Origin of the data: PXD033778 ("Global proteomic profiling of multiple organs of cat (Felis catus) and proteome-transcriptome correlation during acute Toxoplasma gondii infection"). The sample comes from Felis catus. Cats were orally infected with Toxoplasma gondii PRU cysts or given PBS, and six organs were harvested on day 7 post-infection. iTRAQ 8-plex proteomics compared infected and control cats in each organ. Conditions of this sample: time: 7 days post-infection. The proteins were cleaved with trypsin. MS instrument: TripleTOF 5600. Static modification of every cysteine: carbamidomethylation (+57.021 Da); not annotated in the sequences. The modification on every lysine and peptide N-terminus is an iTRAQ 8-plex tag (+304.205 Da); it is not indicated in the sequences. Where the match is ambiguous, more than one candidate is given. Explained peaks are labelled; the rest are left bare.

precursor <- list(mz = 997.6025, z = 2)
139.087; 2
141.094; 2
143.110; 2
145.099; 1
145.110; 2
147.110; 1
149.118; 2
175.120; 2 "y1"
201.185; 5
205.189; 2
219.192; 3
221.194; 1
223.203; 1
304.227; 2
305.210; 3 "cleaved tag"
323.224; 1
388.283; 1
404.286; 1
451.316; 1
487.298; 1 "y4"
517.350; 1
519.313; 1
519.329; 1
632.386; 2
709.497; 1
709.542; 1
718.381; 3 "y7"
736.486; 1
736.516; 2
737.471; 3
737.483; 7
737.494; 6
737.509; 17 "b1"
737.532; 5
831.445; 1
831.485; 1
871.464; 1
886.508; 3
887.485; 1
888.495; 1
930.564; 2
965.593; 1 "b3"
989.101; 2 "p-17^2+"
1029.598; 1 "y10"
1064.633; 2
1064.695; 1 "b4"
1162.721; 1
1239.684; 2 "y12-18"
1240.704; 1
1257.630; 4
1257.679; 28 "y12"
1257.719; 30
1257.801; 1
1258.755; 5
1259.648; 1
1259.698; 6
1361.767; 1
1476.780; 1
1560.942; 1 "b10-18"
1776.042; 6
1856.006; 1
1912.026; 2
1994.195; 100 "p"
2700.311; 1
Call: KPMVVLGSSALQR (prob. 99%)
Modifications: only the fixed ones; Precursor mass error: -3.2 ppm; Neutral mass: 1993.190 Da; Residues the ladder does not order: P2-M3, V5-L6, G7-S9, A10-Q12